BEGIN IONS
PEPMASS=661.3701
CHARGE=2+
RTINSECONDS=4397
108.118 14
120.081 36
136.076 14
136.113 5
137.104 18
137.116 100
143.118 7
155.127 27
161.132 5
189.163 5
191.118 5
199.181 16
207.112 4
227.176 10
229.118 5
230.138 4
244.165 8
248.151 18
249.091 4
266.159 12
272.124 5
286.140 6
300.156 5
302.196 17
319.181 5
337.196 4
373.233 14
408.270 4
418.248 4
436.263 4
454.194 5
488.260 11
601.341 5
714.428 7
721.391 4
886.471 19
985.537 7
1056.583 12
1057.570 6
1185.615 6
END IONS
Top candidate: KHVQDVGAPKSR
Reliability: possible, 60%
Precursor neutral mass: 1320.726 Da
Identified fragments: b2-H2O (248.151), b2 (266.159), y7 (714.428), y10 (1056.583)

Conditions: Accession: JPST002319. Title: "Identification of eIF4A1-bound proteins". Species: Homo sapiens. The sample: strain: HEK293; material: cells; extract: streptavidin pulldown; silac mix: light naive cells vs heavy SBP-tagged eIF4A1-expressing cells. The protease used was trypsin. Analysis was carried out on Q Exactive.